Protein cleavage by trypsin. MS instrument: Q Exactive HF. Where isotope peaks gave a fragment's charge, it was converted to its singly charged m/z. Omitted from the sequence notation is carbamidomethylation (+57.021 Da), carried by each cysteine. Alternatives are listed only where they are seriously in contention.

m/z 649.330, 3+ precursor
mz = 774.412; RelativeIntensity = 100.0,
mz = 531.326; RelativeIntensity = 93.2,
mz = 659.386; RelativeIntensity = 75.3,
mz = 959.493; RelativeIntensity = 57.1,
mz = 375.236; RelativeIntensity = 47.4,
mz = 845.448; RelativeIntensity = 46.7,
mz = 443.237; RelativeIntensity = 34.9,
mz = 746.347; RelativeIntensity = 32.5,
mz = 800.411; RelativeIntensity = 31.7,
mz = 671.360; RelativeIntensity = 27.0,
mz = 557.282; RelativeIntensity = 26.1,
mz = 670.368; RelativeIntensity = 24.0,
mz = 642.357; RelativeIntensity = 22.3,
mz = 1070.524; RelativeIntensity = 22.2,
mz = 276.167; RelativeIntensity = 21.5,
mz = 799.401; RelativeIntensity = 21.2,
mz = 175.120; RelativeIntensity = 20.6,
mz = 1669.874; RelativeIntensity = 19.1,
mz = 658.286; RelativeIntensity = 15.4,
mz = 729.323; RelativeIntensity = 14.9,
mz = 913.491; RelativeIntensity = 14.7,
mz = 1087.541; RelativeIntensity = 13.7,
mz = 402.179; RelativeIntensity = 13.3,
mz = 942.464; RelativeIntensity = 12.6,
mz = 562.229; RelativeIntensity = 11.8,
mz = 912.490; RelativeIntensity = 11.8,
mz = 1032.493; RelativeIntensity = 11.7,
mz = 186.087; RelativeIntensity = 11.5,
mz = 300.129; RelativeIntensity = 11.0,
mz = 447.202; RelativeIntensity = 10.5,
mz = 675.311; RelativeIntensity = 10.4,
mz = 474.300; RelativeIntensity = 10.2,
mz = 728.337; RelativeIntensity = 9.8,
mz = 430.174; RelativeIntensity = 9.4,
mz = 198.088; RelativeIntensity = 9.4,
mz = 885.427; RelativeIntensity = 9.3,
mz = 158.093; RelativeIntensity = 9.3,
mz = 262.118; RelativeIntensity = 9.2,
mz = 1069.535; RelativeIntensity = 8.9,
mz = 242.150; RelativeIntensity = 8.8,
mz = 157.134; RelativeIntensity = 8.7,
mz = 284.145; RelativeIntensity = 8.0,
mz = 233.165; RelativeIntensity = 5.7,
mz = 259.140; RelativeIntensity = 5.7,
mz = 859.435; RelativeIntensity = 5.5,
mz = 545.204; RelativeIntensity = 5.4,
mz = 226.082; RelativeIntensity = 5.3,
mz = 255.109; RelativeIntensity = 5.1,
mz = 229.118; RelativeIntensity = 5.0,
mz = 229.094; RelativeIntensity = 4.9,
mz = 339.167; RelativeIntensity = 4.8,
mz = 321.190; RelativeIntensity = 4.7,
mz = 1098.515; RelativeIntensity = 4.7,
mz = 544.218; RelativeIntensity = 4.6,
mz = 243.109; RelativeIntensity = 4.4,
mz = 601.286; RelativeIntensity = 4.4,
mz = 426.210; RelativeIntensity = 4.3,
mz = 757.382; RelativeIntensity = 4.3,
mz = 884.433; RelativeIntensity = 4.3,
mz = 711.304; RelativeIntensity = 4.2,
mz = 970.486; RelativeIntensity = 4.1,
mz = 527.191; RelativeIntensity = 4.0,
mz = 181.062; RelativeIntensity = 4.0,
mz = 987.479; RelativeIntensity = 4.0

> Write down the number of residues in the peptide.
The peptide is 19 residues long.

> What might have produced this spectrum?
AGGNFDLALQNADQGVVTR [99%]

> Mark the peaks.
158.093: a3+; 175.120: y1+; 186.087: b3+; 229.094: int. GGN; 229.118: int. DL; 242.150: int. LQ; 243.109: int. QN; 259.140: y2-NH3+; 262.118: int. NF; 276.167: y2+; 300.129: b4+; 321.190: y6-H2O++; 375.236: y3+; 430.174: b5-NH3+; 447.202: b5+; 474.300: y4+; 531.326: y5+; 544.218: b6-H2O+; 545.204: b6-NH3+; 562.229: b6+; 642.357: y6-NH3+; 658.286: b7-NH3+; 659.386: y6+; 675.311: b7+; 728.337: b8-H2O+; 729.323: b8-NH3+; 746.347: b8+; 757.382: y7-NH3+; 774.412: y7+; 845.448: y8+; 859.435: b9+; 942.464: y9-NH3+; 959.493: y9+; 1069.535: y10-H2O+; 1070.524: y10-NH3+; 1087.541: y10+

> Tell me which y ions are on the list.
y1, y2, y3, y4, y5, y6, y7, y8, y9 and y10.

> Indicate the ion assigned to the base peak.
Ion: y7+. m/z: 774.412. Corresponds to the last 7 residues (DQGVVTR), charge 1+.